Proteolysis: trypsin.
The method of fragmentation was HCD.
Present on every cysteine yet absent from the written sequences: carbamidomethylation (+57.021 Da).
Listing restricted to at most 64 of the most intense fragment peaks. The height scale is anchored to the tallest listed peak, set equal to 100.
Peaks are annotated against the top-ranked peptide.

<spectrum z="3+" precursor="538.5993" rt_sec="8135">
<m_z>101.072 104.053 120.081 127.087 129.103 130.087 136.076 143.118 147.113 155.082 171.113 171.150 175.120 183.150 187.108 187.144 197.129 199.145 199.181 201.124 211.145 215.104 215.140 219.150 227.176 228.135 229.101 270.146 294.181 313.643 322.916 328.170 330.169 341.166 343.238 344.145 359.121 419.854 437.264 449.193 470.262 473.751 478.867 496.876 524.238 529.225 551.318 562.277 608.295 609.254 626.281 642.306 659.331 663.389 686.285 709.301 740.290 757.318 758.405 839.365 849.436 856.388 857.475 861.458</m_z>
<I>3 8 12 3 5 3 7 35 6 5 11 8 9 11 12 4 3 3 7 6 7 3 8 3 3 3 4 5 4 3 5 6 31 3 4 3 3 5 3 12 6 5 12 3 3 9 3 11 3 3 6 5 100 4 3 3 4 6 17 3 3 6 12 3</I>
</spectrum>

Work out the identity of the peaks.
  175.120 y1 +R
  449.193 y3 +CN
  562.277 y4 +L
  659.331 y5 +P
  330.169 y5^2
  758.405 y6 +V
  857.475 y7 +V
  171.113 b2 +GI
  529.225 b5 +EDN
  626.281 b6 +P
  757.318 b7 +M
  856.388 b8 +V
  642.306 y5-NH3
  609.254 b6-NH3
  740.290 b7-NH3
  839.365 b8-NH3
  143.118 a2
  171.150 internal-VV-CO
  183.150 internal-PL-CO
  197.129 internal-VP
  199.145 internal-VV
  211.145 internal-PL
  229.101 internal-PM
  328.170 internal-PMV
  359.121 internal-EDN
  104.053 imm(M)

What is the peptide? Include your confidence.
GIEDNPMVVPLCNR (99%)